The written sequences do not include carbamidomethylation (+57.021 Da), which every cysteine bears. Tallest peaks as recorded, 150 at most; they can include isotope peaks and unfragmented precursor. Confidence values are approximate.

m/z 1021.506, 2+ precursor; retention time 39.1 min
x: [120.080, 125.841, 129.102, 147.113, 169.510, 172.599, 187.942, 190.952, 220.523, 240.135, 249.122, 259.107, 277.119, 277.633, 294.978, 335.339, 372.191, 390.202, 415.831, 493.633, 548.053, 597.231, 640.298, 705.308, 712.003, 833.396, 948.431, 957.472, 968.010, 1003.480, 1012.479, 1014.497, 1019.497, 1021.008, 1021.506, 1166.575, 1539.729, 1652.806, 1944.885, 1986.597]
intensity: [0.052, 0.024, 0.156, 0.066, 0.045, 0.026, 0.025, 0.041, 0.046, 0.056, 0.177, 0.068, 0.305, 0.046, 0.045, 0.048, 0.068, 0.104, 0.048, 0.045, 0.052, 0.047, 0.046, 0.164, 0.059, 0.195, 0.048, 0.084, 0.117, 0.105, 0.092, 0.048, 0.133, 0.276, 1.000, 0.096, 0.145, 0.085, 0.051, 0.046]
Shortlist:
- EFILGTSQFSVKGDEEQK (strong, 90%)
Modified residues: none
Bond coverage: 8 of 17
Observed mass: 2040.997 Da
Order not fixed by the main ion series: E1-F2, G5-Q8, S10-V11, G13-Q17
Identified fragments:
147.113 y1
705.308 y6
833.396 y7
1019.497 y9
1166.575 y10
1539.729 y14
1652.806 y15
277.119 b2
390.202 b3
129.102 y1-H2O
259.107 b2-H2O
372.191 b3-H2O
249.122 a2
1021.506 prec++
120.080 immonium F

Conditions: Sample details: run type: standard. Ions fragmented via HCD. These are synthetic peptides, not a digest.